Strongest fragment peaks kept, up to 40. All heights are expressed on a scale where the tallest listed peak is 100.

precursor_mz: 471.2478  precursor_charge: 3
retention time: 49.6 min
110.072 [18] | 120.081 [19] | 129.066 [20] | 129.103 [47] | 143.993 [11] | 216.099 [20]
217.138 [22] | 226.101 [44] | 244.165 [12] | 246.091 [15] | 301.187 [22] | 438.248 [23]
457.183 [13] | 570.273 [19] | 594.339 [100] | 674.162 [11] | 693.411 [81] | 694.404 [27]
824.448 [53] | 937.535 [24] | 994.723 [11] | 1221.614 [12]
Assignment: AGTNMLMVGVHGPK
Reliability: 99%
Chemical formula: C60H102N18O17S2
Error: +7.4 ppm
Matched intensity: 73%
Cleavages seen: 8 of 13
Measured neutral mass: 1410.722 Da
What each peak is:
110.072 [18] [immonium H] | 120.081 [19] [n/a] | 129.066 [20] [b(2)] | 129.103 [47] [y(1)-H2O] | 143.993 [11] [n/a] | 216.099 [20] [internal TN]
217.138 [22] [n/a] | 226.101 [44] [n/a] | 244.165 [12] [y(2)] | 246.091 [15] [internal NM] | 301.187 [22] [y(3)] | 438.248 [23] [y(4)]
457.183 [13] [n/a] | 570.273 [19] [b(6)-H2O] | 594.339 [100] [y(6)] | 674.162 [11] [n/a] | 693.411 [81] [y(7)] | 694.404 [27] [n/a]
824.448 [53] [y(8)] | 937.535 [24] [y(9)] | 994.723 [11] [n/a] | 1221.614 [12] [n/a]

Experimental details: The study's record names Anolis carolinensis and Pogona vitticeps. Conditions of this sample: material: back skin. Protease used: trypsin. The fragmentation method was HCD, and the measurements were made on Orbitrap Exploris 480.